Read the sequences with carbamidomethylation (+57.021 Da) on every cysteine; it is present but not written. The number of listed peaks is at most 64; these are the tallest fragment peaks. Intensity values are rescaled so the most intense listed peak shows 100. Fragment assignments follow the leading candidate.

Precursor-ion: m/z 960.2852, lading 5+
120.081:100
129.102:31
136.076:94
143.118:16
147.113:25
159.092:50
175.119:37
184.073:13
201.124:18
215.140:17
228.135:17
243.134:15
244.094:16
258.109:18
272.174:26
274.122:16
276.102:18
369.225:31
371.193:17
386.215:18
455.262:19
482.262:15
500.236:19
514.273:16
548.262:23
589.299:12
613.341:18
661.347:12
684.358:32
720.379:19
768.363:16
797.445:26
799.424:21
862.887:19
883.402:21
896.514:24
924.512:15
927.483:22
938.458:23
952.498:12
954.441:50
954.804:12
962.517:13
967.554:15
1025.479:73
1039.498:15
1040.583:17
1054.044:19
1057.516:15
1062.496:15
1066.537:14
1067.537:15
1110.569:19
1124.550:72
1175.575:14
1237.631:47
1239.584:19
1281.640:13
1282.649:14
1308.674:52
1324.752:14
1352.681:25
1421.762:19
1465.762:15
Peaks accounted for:
- y1+, 175.119
- y2+, 272.174
- y3+, 386.215
- y4+, 514.273
- y5+, 613.341
- y6+, 799.424
- y7+, 927.483
- y8+, 1040.583
- y21++, 1281.640
- b9+, 1062.496
- b10+, 1175.575
- imm(F), 120.081
- imm(Y), 136.076
- imm(W), 159.092
Match: NNPEFLEAFLYWIDEILQSHNDVYFVTMTQVIQWVQNPR
Posterior probability: 90%
Error: +10.9 ppm
Intensity explained: 29%
Bonds covered: 11 of 38
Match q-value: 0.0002
Precursor neutral mass: 4796.390 Da
Order not fixed by the main ion series: N1-F9, Y11-Q18, S19-V31

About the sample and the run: This sample is of Bombyx mori origin. Sample conditions: extract: HILIC glycopeptide enrichment, trypsin in-solution digest. Proteolytic enzyme: trypsin. MS2 spectra: HCD, acquired on Q Exactive HF.